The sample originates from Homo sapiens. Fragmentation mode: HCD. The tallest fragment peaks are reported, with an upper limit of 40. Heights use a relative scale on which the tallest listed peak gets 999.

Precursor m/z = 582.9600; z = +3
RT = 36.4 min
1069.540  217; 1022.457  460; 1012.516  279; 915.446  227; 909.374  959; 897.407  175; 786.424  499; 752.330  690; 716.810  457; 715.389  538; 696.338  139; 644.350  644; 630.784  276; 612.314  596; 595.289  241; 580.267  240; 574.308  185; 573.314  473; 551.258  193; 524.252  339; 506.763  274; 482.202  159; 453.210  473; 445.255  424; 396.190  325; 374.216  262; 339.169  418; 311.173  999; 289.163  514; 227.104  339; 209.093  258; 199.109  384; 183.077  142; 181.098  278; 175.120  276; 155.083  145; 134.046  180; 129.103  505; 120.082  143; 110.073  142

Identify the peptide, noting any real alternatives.
[Gln->pyro-Glu]-QAGVGGAGPGPEAAAQAAQR
Confidence: 0.99

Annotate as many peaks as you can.
a2 = 155.08, y1 = 175.12, b2 = 183.08, int PE-CO = 199.11, int PE-H2O = 209.09, int PE = 227.10, a4 = 311.17, b4 = 339.17, y3 = 374.22, b5 = 396.19, y4 = 445.26, b6 = 453.21, y10 2+ = 506.76, b7 = 524.25, y5 = 573.31, y13 2+ = 612.31, y6 = 644.35, y16-NH3 2+ = 696.34, y7 = 715.39, y8 = 786.42, y10 = 1012.52, y11 = 1069.54

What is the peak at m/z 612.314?
m/z 612.314 is labelled y13 2+, which refers to the last 13 residues (GPGPEAAAQAAQR), charge 2+.

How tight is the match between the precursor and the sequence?
The calculated m/z is 582.9554, so the error is +7.8 ppm.

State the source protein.
Serine/threonine-protein kinase H2 (PSKH2, Q96QS6), residues 26 to 45.

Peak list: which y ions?
y1, y3, y4, y5, y6, y7, y8, y10, y11 and y13.